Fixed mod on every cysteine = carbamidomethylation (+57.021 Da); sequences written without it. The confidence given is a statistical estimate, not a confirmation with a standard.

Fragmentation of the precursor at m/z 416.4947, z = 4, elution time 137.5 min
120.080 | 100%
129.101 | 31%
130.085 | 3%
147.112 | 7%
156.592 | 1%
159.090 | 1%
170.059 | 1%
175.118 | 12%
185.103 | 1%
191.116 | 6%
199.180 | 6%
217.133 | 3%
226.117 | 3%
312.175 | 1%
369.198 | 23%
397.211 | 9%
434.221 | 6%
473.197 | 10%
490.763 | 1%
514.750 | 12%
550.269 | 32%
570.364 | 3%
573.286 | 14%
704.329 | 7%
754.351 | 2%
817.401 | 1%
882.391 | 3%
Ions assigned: {"175.118": "y1", "754.351": "y6", "434.221": "y7++", "490.763": "y8++", "570.364": "b5", "120.080": "b2-H2O++"}
Sequence: KQSLIILLEQHGQR, probability 0.90
Calculated monoisotopic mass: 1661.9577 Da; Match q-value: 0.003; Taxon: Pseudomonas putida; Precursor neutral mass: 1661.950 Da; Order taken from the database: K1-I5, E9-Q13

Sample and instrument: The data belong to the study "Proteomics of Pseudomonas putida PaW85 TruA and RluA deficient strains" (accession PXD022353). Species sampled: Pseudomonas putida KT2440. Conditions of this sample: strain: PaW85 (KT2440 isogenic); material: whole cells; genotype: wild type; medium: M9 glucose + casamino acids; time: mid-log phase. Protein cleavage by trypsin. What were the spectra measured on? LTQ Orbitrap XL.